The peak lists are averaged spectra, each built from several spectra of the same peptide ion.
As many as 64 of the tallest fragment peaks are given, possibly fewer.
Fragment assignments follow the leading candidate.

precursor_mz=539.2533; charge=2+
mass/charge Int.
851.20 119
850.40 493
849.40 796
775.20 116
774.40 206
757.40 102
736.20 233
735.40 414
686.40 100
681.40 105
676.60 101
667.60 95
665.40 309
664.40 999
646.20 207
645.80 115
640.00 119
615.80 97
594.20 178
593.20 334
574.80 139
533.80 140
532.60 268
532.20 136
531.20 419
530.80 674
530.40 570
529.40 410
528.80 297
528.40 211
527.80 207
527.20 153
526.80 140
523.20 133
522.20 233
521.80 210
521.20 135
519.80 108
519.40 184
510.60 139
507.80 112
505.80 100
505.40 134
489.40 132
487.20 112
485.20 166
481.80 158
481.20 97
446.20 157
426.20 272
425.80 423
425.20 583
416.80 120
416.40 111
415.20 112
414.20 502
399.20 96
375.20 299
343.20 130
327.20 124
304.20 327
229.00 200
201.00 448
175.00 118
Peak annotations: 175.00 = y1+ +R; 304.20 = y2+ +E; 375.20 = y3+ +A; 446.20 = y4+ +A; 593.20 = y5+ +M(ox); 664.40 = y6+ +A; 735.40 = y7+ +A; 849.40 = y8+ +N; 425.20 = y8++; 481.80 = y9++ +I; 229.00 = b2+ +DI; 343.20 = b3+ +N; 414.20 = b4+ +A; 485.20 = b5+ +A; 774.40 = b8+ +M(ox)AA; 201.00 = a2+; 530.40 = parent-H2O++; 415.20 = b4+ M+1; 665.40 = y6+ M+1; 850.40 = y8+ M+1
Peptide candidates:
1) DINAAM(ox)AAER	almost certain
PTMs: oxidation on M6 | Chemical formula: C42H72N14O17S | Monoisotopic mass: 1076.4921 Da | Intensity explained: 48%

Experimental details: The specimen is from Danio rerio. Fragmentation mode: CID. Fragment masses are of low resolution, good to about 0.5 m/z.